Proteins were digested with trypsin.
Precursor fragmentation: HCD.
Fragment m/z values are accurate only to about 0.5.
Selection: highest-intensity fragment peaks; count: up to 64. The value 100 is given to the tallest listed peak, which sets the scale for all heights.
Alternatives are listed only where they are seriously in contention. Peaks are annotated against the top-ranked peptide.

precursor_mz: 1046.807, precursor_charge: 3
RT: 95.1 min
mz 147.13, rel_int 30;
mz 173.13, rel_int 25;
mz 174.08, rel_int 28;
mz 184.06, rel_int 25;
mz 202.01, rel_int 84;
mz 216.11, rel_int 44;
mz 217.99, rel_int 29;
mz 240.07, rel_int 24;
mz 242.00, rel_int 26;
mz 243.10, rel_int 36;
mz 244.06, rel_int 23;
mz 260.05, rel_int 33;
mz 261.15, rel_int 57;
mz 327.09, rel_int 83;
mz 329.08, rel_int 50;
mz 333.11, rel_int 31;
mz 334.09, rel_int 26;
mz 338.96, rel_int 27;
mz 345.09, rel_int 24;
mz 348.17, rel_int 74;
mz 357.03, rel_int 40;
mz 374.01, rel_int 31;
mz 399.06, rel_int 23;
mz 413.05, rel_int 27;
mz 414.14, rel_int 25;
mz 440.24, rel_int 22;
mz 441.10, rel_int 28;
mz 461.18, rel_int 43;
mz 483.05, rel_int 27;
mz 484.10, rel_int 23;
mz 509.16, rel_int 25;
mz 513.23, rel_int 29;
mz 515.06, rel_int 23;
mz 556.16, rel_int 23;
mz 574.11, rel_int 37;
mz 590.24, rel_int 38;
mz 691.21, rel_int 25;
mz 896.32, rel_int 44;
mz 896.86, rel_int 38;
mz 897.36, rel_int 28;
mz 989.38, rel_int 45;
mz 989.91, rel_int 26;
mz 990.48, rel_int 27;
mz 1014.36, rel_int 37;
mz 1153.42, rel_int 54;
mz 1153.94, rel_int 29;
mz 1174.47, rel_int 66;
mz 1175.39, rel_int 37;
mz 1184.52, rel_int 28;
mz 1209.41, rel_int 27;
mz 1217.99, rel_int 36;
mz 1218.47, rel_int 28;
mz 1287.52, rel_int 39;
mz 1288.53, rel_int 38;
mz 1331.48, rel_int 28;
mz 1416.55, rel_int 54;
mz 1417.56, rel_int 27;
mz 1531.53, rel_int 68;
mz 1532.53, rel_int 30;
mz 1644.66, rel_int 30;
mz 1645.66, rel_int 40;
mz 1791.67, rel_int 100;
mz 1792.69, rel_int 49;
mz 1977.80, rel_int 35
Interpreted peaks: 147.13 [y1], 261.15 [y2], 348.17 [y3], 461.18 [y4], 590.24 [y5], 691.21 [y6], 1014.36 [y8], 1174.47 [y9], 1287.52 [y10], 1416.55 [y11], 1531.53 [y12], 1644.66 [y13], 1791.67 [y14], 896.32 [y14(2+)], 1977.80 [y16], 989.38 [y16(2+)], 1153.42 [y19(2+)], 1217.99 [y20(2+)], 202.01 [b2], 374.01 [b4], 243.10 [y2-H2O], 184.06 [b2-H2O], 242.00 [b3-NH3], 357.03 [b4-NH3], 413.05 [b5-H2O], 574.11 [b6-NH3], 174.08 [a2], 1175.39 [y9 iso1], 1288.53 [y10 iso1], 1417.56 [y11 iso1], 1532.53 [y12 iso1], 1792.69 [y14 iso1]
Best hit: NSGDGC(cam)LESQLSVFLDEIC(cam)H(cam)ETELSNK, 0.55 or NSGDGC(cam)LESQLSVFLDEIC(cam)HE(cam)TELSNK, 0.20
Positional isomers that this scan does not fully resolve.